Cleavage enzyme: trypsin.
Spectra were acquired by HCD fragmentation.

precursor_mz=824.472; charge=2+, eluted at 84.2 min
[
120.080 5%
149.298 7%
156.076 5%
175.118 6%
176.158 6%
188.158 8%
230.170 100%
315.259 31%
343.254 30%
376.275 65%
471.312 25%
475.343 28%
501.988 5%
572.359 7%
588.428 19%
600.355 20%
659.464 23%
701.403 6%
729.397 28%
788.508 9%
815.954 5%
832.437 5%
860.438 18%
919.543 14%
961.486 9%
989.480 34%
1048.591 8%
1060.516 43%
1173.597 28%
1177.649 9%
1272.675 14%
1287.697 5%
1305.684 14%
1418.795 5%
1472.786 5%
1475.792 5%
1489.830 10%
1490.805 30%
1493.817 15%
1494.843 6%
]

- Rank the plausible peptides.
  [TMT6plex]-IQEEMEALVK[TMT6plex] - very high

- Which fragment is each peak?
  230.170 (tag ion), 315.259 (a1+), 343.254 (b1+), 376.275 (y1+), 471.312 (b2+), 475.343 (y2+), 572.359 (a3+), 588.428 (y3+), 600.355 (b3+), 659.464 (y4+), 701.403 (a4+), 729.397 (b4+), 788.508 (y5+), 815.954 (precursor-NH3++), 832.437 (a5+), 860.438 (b5+), 919.543 (y6+), 961.486 (a6+), 989.480 (b6+), 1048.591 (y7+), 1060.516 (b7+), 1173.597 (b8+), 1272.675 (b9+), 1305.684 (y9+)